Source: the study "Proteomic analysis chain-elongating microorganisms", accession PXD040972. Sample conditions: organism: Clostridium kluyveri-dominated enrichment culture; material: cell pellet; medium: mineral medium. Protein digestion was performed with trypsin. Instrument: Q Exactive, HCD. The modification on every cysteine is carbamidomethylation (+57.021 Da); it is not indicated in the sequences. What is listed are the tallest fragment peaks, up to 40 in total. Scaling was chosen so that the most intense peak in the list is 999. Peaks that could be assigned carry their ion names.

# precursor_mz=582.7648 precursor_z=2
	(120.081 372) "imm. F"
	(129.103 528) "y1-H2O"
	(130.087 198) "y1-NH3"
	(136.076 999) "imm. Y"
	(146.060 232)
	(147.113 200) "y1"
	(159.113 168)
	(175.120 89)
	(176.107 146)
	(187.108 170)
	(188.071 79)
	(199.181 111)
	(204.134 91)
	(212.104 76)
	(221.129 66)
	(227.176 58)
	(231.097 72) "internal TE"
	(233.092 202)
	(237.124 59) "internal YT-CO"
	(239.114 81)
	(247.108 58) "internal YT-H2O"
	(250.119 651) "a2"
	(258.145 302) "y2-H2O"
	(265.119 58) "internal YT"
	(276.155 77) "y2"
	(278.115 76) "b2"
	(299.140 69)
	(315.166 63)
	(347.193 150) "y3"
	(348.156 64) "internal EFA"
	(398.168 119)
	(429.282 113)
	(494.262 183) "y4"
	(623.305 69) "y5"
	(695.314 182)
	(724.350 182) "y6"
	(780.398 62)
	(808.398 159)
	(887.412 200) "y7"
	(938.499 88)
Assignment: NYYTEFAEK - very high, 99%
Mods: none
Calculated monoisotopic mass: 1163.5135 Da
Share of listed intensity explained: 65%
Cleavages seen: 7 of 8